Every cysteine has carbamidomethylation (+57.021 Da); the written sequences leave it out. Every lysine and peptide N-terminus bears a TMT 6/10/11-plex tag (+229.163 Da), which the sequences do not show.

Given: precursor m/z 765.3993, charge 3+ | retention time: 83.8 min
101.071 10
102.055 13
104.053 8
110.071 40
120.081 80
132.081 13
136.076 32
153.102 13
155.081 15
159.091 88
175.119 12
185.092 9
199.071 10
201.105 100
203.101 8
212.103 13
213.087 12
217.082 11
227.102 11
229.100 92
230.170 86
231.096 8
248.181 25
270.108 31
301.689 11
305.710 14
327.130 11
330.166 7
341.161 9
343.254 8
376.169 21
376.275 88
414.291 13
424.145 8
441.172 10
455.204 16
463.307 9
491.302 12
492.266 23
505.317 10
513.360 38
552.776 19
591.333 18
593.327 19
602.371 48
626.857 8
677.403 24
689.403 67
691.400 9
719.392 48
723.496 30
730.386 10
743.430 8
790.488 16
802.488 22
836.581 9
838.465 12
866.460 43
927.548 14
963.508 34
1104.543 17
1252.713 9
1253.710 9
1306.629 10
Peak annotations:
- 376.275: y(1) +K
- 505.317: y(2) +E
- 602.371: y(3) +P
- 301.689: y(3)++
- 689.403: y(4) +S
- 802.488: y(5) +I
- 492.266: b(2) +FD
- 591.333: b(3) +V
- 719.392: b(4) +Q
- 866.460: b(5) +F
- 963.508: b(6) +P
- 1306.629: b(9) +DNN
- 691.400: a(4)
- 838.465: a(5)
- 327.130: int(PDN)
- 441.172: int(PDNN)
- 101.071: immonium Q
- 102.055: immonium E
- 120.081: immonium F
- 159.091: immonium W
- 230.170: whole tag
What it could be:
1. FDVQFPDNNWISPEK (high, 99%)
Mods: only the fixed ones
Calculated monoisotopic mass: 2293.1785 Da
Error: -1.0 ppm
Matched intensity: 48%
Species: Oreochromis niloticus
Measured neutral mass: 2293.176 Da
Order not shown by the fragments: F1-D2, D7-N9

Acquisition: Sample species: Oreochromis niloticus niloticus. Nile tilapia were infected with a virulent Streptococcus agalactiae strain (HN016) or its attenuated passage-derived strain (YM001), alongside uninfected controls, to study how the pathogen causes acute meningitis. Host tissues were analysed by TMT-labelled quantitative proteomics with high-pH peptide fractionation. Tissue lysis in urea/SDS, reduction, alkylation, trypsin digestion, TMT labelling, pooling, high-pH reversed-phase fractionation, then nanoLC C18 with Q Exactive MS/MS (m/z 350-1300). Recorded for this sample: fraction: 10. The digest was prepared with trypsin. For these measurements the instrument was Q Exactive and fragmentation was done by HCD.